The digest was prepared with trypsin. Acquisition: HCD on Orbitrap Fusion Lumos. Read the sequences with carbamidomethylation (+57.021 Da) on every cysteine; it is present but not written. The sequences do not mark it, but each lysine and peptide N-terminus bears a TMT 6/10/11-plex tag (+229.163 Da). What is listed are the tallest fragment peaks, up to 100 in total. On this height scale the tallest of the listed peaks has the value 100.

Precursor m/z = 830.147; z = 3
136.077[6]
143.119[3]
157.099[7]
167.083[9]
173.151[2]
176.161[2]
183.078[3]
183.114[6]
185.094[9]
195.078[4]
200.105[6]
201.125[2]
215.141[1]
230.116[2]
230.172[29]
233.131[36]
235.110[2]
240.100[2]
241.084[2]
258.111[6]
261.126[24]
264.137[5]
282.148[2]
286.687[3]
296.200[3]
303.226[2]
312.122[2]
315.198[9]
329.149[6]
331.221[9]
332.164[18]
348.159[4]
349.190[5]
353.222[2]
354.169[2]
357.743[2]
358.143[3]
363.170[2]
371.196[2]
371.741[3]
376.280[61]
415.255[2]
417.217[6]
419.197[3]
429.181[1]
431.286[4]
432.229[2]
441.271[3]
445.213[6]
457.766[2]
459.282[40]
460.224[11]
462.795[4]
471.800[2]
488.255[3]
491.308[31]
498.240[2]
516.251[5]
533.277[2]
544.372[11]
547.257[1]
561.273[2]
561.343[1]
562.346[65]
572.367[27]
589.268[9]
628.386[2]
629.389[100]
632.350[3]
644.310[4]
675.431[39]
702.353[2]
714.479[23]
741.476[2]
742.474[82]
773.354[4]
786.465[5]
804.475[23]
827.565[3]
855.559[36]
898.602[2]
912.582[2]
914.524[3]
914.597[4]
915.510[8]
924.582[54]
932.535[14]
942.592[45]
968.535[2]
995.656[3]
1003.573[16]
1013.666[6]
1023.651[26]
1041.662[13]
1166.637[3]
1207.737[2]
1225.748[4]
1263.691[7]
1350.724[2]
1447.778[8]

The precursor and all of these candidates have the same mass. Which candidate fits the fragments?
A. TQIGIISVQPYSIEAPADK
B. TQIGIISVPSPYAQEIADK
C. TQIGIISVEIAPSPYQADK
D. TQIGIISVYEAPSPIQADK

B (TQIGIISVPSPYAQEIADK). Matched fragment ions of the b and y series: 12 for A, 21 for B, 12 for C and 12 for D.

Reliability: confident, 99%
Peak assignments: y_1 = 376.280; y_2 = 491.308; y_3 = 562.346; y_4 = 675.431; y_5 = 804.475; y_6 = 932.535; y_7 = 1003.573; y_8 = 1166.637; y_9 = 1263.691; y_9²⁺ = 632.350; y_10 = 1350.724; y_11 = 1447.778; b_1 = 331.221; b_2 = 459.282; b_3 = 572.367; b_4 = 629.389; b_5 = 742.474; b_6 = 855.559; b_7 = 942.592; b_8 = 1041.662; b_10 = 1225.748; y_5-H2O = 786.465; y_6-H2O = 914.524; y_6-NH3 = 915.510; y_6-H2O²⁺ = 457.766; b_2-H2O = 441.271; b_7-H2O = 924.582; b_8-H2O = 1023.651; b_10-H2O = 1207.737; a_1 = 303.226; a_2 = 431.286; a_3 = 544.372; a_5 = 714.479; a_6 = 827.565; a_7 = 914.597; a_8 = 1013.666; int. PS-CO = 157.099; int. PS-H2O = 167.083; int. IS-H2O = 183.114; int. PS = 185.094; int. AQ = 200.105; int. IS = 201.125; int. QE-CO = 230.116; int. PY-CO = 233.131; int. YA = 235.110; int. QE-H2O = 240.100; int. QE = 258.111; int. PY = 261.126; int. PSP-H2O = 264.137; int. PSP = 282.148; int. AQE = 329.149; int. PYA = 332.164; int. SPY = 348.159; int. YAQ = 363.170; int. QEI = 371.196; int. SPYA = 419.197; int. PSPY = 445.213; int. PYAQ = 460.224; int. PSPYA = 516.251; int. PYAQE = 589.268; int. PSPYAQ = 644.310; int. PYAQEI = 702.353; Y immonium = 136.077; tag ion = 230.172